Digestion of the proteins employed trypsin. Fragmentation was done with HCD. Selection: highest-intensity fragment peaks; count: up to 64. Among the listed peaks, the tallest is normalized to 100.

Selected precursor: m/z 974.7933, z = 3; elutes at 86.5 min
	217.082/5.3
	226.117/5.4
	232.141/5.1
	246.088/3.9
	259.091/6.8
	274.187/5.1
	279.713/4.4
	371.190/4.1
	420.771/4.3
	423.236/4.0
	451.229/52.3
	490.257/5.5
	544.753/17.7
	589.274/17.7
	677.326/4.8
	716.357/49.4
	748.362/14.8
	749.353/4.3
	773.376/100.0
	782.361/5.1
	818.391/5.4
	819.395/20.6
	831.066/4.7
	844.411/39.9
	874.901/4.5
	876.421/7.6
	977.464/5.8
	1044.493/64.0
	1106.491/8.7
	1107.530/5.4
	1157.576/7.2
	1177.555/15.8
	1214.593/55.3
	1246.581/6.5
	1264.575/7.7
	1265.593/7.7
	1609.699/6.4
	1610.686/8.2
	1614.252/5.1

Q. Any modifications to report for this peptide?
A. Nope.

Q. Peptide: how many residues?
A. It has 31 residues.

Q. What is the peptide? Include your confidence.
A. PAGPGAPEAAGTEASSEEVGIAEAGPESEVR, firm, 99%

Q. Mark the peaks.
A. 217.082 int SE | 226.117 b3 | 259.091 int EE | 274.187 y2 | 371.190 int GIAE | 423.236 a6 | 451.229 b6 | 490.257 y4 | 677.326 b8 | 716.357 y6 | 748.362 b9 | 773.376 y7 | 819.395 b10 | 844.411 y8 | 876.421 b11 | 977.464 b12 | 1044.493 y10 | 1106.491 b13 | 1157.576 y11 | 1177.555 b14 | 1214.593 y12 | 1246.581 b15-H2O | 1264.575 b15 | 1609.699 b18